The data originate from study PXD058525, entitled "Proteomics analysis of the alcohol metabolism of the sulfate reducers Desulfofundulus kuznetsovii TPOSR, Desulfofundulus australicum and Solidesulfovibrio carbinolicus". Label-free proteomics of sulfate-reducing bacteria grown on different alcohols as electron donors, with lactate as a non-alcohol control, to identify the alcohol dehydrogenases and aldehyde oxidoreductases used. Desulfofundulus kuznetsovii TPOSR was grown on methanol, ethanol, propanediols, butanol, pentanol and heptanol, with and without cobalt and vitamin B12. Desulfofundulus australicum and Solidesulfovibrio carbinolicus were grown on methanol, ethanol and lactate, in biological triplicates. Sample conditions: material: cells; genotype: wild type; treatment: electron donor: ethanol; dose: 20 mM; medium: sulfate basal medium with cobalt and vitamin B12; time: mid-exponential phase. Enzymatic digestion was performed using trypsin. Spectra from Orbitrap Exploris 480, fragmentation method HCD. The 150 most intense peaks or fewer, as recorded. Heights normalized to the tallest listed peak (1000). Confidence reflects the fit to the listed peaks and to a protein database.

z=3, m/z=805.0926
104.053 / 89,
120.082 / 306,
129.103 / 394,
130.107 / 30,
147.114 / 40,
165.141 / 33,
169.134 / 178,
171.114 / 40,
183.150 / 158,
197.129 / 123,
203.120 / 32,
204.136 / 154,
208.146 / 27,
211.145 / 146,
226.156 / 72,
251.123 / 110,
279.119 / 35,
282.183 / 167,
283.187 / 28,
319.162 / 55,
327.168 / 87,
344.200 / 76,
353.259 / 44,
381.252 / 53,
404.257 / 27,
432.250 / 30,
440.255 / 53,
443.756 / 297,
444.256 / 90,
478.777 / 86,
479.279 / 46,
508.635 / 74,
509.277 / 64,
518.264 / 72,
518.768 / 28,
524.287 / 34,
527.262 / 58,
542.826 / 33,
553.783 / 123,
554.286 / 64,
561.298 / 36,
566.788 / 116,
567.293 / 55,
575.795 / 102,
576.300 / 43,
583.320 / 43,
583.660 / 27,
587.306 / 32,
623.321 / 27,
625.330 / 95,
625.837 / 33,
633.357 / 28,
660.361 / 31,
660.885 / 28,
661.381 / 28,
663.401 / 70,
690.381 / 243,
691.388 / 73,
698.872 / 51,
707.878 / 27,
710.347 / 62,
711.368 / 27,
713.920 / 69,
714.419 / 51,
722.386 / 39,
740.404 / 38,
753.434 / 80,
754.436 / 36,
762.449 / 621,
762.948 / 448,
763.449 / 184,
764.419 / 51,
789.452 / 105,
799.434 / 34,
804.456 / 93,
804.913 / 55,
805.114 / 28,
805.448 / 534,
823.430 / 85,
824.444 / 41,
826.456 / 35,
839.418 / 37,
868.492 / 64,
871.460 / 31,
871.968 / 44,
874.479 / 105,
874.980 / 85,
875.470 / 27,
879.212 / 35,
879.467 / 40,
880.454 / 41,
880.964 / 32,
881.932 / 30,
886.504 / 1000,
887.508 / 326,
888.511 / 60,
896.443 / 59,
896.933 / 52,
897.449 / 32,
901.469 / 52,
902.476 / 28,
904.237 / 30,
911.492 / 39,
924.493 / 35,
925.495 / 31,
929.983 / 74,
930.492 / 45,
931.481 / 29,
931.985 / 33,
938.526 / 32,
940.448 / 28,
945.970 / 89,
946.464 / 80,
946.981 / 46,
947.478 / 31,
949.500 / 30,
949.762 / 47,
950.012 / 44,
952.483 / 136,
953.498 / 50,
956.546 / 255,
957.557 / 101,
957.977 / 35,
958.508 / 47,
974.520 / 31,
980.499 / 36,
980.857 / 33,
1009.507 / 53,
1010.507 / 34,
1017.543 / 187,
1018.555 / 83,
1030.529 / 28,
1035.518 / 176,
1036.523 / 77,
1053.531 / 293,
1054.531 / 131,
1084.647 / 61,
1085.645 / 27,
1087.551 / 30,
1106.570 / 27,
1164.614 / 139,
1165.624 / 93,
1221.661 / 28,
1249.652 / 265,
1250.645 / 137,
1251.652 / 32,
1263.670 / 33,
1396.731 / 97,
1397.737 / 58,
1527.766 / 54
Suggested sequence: LTTAHGEIETPVFMPVGTQGTVK
Assignment confidence: secure
Could also be: none
Mods: none; Theoretical neutral mass: 2412.2359 Da; Intensity explained: 48%; Bonds covered: 14 of 22; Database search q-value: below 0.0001; Order not shown by the fragments: L1-H5, G6-E7, T18-Q19, G20-V22
Interpreted peaks:
  886.504 y9
  129.103 y1-H2O
  887.508 y9 13C
  120.082 immonium F
  443.756 y9^2
  1053.531 b10
  1249.652 b12
  690.381 y7
  1017.543 y10
  1035.518 b10-H2O
  1164.614 y11
  1250.645 b12 13C
  952.483 b9
  1054.531 b10 13C
  197.129 b2-H2O
  566.788 b11-H2O^2
  251.123 internal FM-CO
  789.452 y8
  575.795 b11^2
  1396.731 b13
  625.330 b12^2
  1165.624 y11 13C
  444.256 y9^2 13C
  104.053 immonium M
  823.430 b8
  1018.555 y10 13C
  1036.523 b10-H2O 13C
  344.200 internal PVF
  691.388 y7 13C
  518.264 b10-H2O^2
  868.492 y9-H2O
  509.277 y10^2
  710.347 b7
  888.511 y9 13C2
  527.262 b10^2
  1397.737 b13 13C
  567.293 b11-H2O^2 13C
  1527.766 b14
  698.872 b13^2
  576.300 b11^2 13C
  147.114 y1
  722.386 y14-H2O^2
  279.119 internal FM
  524.287 b5
  1263.670 y12
  625.837 b12^2 13C
  1251.652 b12 13C2
  130.107 y1-H2O 13C
  518.768 b10-H2O^2 13C
  1221.661 a12
  633.357 y6
  404.257 y4